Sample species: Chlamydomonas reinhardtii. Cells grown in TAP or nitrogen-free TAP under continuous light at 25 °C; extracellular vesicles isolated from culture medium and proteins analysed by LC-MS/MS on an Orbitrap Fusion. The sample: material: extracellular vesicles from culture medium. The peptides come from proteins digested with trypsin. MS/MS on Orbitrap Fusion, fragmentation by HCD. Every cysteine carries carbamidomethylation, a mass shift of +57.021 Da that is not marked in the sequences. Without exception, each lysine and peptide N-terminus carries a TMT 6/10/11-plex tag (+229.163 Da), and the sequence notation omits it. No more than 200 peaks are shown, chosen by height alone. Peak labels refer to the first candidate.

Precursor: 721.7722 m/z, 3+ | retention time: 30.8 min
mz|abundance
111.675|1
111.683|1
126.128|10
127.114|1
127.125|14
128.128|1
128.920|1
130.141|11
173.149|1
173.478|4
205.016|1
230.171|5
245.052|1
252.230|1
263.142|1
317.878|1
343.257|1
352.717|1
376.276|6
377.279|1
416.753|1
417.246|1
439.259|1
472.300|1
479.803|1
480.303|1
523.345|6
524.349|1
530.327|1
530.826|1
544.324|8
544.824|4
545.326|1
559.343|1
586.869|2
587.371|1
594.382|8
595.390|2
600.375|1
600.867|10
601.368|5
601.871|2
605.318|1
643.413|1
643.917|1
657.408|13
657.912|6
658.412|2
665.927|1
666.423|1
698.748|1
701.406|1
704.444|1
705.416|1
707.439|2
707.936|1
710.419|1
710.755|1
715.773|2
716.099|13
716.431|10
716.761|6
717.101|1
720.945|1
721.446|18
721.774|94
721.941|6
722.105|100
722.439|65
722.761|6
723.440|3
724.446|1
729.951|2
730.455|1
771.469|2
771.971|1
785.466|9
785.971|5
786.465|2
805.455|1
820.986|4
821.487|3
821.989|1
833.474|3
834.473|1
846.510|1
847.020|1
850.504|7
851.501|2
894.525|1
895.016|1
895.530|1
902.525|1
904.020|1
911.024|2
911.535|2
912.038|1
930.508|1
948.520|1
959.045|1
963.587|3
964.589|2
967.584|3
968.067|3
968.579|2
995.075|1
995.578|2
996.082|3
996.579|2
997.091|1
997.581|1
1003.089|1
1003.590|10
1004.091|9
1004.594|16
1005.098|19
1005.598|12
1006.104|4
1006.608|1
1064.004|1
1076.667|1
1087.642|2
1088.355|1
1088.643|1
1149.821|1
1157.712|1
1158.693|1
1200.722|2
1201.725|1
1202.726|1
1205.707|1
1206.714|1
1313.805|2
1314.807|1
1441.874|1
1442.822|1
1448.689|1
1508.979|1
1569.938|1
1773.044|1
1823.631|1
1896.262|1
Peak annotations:
- 376.276: y1 +K
- 523.345: y2 +F
- 594.382: y3 +A
- 850.504: y5 +QQ
- 963.587: y6 +L
- 1076.667: y7 +L
- 1205.707: y8 +E
- 846.510: y10++ +KE
- 911.024: y11++ +E
- 343.257: b1 +L
- 472.300: b2 +E
- 479.803: b4++ +KE
- 1087.642: b5 +E
- 544.324: b5++
- 1200.722: b6 +L
- 600.867: b6++
- 1313.805: b7 +L
- 657.408: b7++
- 1441.874: b8 +Q
- 1569.938: b9 +Q
- 785.466: b9++
- 820.986: b10++ +A
- 894.525: b11++ +F
- 705.416: y4-NH3
- 833.474: y5-NH3
- 417.246: y5-NH3++
- 530.327: y7-NH3++
- 902.525: y11-NH3++
- 715.773: p-H2O+++
- 716.099: p-NH3+++
- 721.774: p+++
- 230.171: tag ion
- 126.128: reporter ion
- 127.125: reporter ion
- 128.128: reporter ion
- 130.141: reporter ion
- 377.279: y1 isotope
- 480.303: b4++ isotope
- 524.349: y2 isotope
- 530.826: y7-NH3++ isotope
- 544.824: b5++ isotope
- 545.326: b5++ 2nd isotope
- 595.390: y3 isotope
- 601.368: b6++ isotope
- 601.871: b6++ 2nd isotope
- 657.912: b7++ isotope
- 658.412: b7++ 2nd isotope
- 716.431: p-NH3+++ isotope
- 716.761: p-NH3+++ 2nd isotope
- 717.101: p-NH3+++ 3rd isotope
- 722.105: p+++ isotope
- 722.439: p+++ 2nd isotope
- 785.971: b9++ isotope
- 821.487: b10++ isotope
- 821.989: b10++ 2nd isotope
- 834.473: y5-NH3 isotope
- 851.501: y5 isotope
- 964.589: y6 isotope
- 1088.643: b5 isotope
- 1201.725: b6 isotope
- 1202.726: b6 2nd isotope
- 1206.714: y8 isotope
- 1314.807: b7 isotope
Candidates, best first:
1) LEKEELLQQAFK [0.99]
Mods: only the fixed ones
Molecular formula: C91[13C]12H170N19[15N]3O27
Explained intensity: 73%
Bonds covered: 10 of 11
Taxon: Chlamydomonas reinhardtii